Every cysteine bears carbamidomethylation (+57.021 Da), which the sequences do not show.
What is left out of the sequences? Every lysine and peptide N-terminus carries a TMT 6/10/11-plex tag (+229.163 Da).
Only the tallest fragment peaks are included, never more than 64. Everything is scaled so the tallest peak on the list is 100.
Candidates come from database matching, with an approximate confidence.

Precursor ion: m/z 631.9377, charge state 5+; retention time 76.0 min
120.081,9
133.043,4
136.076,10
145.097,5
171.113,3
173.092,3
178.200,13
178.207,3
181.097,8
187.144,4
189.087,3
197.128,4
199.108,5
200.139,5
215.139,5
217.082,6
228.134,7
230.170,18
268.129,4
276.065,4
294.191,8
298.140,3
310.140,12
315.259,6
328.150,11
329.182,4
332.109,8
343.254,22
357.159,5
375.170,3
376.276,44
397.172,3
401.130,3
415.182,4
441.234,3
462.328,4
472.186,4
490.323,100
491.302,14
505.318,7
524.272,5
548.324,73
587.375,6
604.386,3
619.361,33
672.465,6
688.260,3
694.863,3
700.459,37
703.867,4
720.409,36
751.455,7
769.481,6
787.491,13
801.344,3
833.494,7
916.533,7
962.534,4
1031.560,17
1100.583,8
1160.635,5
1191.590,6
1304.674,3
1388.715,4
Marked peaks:
- imm(F), 120.08
- imm(C(cam)), 133.04
- imm(Y), 136.08
- TA-CO internal, 145.10
- PT-CO internal, 171.11
- TA internal, 173.09
- PT-H2O internal, 181.10
- LT-CO internal, 187.14
- SE-CO internal, 189.09
- LT-H2O internal, 197.13
- PT internal, 199.11
- LN-CO internal, 200.14
- LT internal, 215.14
- SE internal, 217.08
- LN internal, 228.13
- tag ion, 230.17
- DC internal, 276.07
- PTE-H2O internal, 310.14
- a1, 315.26
- PTE internal, 328.15
- TLN internal, 329.18
- SED internal, 332.11
- b1, 343.25
- CLT-H2O internal, 357.16
- CLT internal, 375.17
- y1, 376.28
- SPTE internal, 415.18
- PTEI internal, 441.23
- a2, 462.33
- b2, 490.32
- y2, 491.30
- y3, 548.32
- b3, 587.38
- y4, 619.36
- a4, 672.47
- b4, 700.46
- y5, 720.41
- b5-H2O, 769.48
- b5, 787.49
- y6, 833.49
- b6, 916.53
- y7, 962.53
- b7, 1031.56
- y9, 1160.64
- b8, 1191.59
- b9, 1304.67
Best hit: IFPISEDCLTLNIYSPTEITAGDK [very strong]
Chemical formula: C136[13C]8H229N29[15N]2O45S | Precursor mass error: +0.2 ppm | Explained intensity: 87% | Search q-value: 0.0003 | Neutral mass: 3154.652 Da

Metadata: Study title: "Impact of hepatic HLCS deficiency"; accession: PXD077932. organism=Mus musculus. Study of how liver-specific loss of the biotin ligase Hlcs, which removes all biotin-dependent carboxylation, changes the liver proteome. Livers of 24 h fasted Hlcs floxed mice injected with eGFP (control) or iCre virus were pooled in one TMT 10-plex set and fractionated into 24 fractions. Sample conditions: run type: fraction series; material: liver; genotype: Hlcs floxed; time: 24 h fasted; tmt mix: eGFP-injected control and iCre-injected Hlcs liver knockout; fraction: 9. Peptides were produced with trypsin as the protease. Fragmentation: HCD; instrument: Orbitrap Fusion Lumos.